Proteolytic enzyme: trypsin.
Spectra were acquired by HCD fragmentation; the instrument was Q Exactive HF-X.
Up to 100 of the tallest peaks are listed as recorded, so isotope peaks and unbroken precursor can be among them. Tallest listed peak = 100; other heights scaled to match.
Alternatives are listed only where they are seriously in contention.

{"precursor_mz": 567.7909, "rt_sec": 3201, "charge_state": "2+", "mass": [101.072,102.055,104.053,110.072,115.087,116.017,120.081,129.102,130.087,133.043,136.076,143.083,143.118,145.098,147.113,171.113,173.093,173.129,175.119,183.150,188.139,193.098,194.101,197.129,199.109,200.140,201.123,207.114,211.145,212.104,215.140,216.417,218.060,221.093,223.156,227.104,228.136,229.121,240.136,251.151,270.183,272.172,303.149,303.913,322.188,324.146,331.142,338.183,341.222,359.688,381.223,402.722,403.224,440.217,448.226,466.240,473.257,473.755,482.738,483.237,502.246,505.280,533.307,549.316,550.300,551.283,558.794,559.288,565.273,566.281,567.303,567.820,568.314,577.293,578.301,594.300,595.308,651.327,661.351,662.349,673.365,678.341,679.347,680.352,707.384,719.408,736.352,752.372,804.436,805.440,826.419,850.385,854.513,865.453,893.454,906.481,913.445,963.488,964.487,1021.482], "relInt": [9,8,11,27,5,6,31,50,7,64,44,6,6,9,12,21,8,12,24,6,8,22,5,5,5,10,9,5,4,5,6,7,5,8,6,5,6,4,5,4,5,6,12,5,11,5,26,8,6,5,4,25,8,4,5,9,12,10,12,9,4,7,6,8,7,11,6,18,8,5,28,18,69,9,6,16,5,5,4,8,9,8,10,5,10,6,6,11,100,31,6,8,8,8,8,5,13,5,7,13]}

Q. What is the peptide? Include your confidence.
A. LGC(cam)PLQQYR (0.99)

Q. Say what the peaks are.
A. 101.07 = Q immonium | 133.04 = C(cam) immonium | 136.08 = Y immonium | 143.12 = a2 | 171.11 = b2 | 175.12 = y1 | 303.15 = a3 | 331.14 = b3 | 338.18 = y2 | 402.72 = y6^2+ | 403.22 = y6^2+ M+1 | 466.24 = y3 | 482.74 = y7^2+ | 483.24 = y7^2+ M+1 | 594.30 = y4 | 595.31 = y4 M+1 | 651.33 = b6-H2O | 707.38 = y5 | 804.44 = y6 | 805.44 = y6 M+1 | 1021.48 = y8

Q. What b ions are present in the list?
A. b2 and b3.